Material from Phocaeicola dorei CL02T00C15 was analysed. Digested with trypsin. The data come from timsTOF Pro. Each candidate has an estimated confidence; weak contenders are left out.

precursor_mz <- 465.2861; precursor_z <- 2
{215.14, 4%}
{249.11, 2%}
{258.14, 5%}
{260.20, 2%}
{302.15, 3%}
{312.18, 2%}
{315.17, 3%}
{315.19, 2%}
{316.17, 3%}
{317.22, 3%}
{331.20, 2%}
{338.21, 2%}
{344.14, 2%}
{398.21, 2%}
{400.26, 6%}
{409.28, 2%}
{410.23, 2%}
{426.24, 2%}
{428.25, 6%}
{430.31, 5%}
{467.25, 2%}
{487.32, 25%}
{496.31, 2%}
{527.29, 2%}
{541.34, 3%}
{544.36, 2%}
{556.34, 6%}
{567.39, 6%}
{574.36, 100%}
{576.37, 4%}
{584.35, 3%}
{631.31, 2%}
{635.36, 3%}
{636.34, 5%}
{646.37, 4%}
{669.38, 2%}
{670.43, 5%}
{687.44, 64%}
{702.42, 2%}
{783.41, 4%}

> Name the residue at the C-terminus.
It is lysine (K).

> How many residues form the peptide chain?
Peptide length = 9 residues.

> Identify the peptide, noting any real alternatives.
ELLSGLGIK
Confidence: high, 99%

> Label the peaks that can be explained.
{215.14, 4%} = a2
{249.11, 2%} = unassigned
{258.14, 5%} = int(LSG)
{260.20, 2%} = y2
{302.15, 3%} = unassigned
{312.18, 2%} = unassigned
{315.17, 3%} = int(SGLG)
{315.19, 2%} = unassigned
{316.17, 3%} = unassigned
{317.22, 3%} = y3
{331.20, 2%} = unassigned
{338.21, 2%} = b3-H2O
{344.14, 2%} = unassigned
{398.21, 2%} = unassigned
{400.26, 6%} = unassigned
{409.28, 2%} = unassigned
{410.23, 2%} = unassigned
{426.24, 2%} = unassigned
{428.25, 6%} = unassigned
{430.31, 5%} = y4
{467.25, 2%} = unassigned
{487.32, 25%} = y5
{496.31, 2%} = unassigned
{527.29, 2%} = unassigned
{541.34, 3%} = unassigned
{544.36, 2%} = unassigned
{556.34, 6%} = y6-H2O
{567.39, 6%} = unassigned
{574.36, 100%} = y6
{576.37, 4%} = unassigned
{584.35, 3%} = unassigned
{631.31, 2%} = unassigned
{635.36, 3%} = unassigned
{636.34, 5%} = unassigned
{646.37, 4%} = unassigned
{669.38, 2%} = unassigned
{670.43, 5%} = unassigned
{687.44, 64%} = y7
{702.42, 2%} = unassigned
{783.41, 4%} = unassigned

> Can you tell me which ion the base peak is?
The ion y6 gives the peak at m/z 574.36; it corresponds to the last 6 residues (SGLGIK), charge 1+.

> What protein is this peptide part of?
dTTP/UTP pyrophosphatase (maf, A0A5C6LGZ3), residues 21 to 29.

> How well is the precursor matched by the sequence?
A theoretical m/z of 465.2869 puts the error at -1.8 ppm.